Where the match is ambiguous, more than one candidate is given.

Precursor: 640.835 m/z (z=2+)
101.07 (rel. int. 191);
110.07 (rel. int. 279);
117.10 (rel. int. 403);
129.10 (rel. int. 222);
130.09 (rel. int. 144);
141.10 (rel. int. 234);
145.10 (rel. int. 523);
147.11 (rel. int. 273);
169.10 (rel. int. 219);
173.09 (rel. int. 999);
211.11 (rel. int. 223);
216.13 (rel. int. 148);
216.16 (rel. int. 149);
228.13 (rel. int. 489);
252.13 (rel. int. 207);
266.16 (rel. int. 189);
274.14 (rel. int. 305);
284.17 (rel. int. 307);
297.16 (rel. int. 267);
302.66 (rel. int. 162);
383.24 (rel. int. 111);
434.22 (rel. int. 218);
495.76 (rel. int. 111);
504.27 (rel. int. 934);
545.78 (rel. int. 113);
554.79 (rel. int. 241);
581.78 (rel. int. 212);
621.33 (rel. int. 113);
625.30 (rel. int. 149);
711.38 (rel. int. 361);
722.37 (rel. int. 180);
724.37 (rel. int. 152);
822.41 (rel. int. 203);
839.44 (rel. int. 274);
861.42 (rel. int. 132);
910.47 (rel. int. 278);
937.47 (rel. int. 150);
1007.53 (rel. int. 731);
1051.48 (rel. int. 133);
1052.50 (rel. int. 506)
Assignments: y1+ +K 147.11, y2+ +H 284.17, y3+ +V 383.24, y6+ +AQE 711.38, y7+ +Q 839.44, y8+ +A 910.47, y9+ +P 1007.53, y9++ 504.27, y10++ +T 554.79, b2+ +TA 173.09, b3+ +T 274.14, y1-H2O+ 129.10, y1-NH3+ 130.09, y2-H2O+ 266.16, y7-NH3+ 822.41, y9-NH3++ 495.76, y10-H2O++ 545.78, a2+ 145.10, int(PA-CO) 141.10, int(PA) 169.10, int(PAQ) 297.16, int(PAQAQE) 625.30, imm(Q) 101.07, imm(H) 110.07
ID: TATPAQAQEVHK, confident, 99%
Modified residues: none
Elemental formula: C54H89N17O19
Calculated mass: 1279.6521 Da
Explained intensity: 68%
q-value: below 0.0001
Protein's organism: Echinococcus multilocularis
Order not shown by the fragments: T1-A2, A7-E9

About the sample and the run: Organism(s): Echinococcus multilocularis. Conditions of this sample: material: metacestode vesicle tissue; method: nanoLC C18, Q Exactive, data-dependent label-free. Digested with trypsin. Peptide fragmentation: HCD.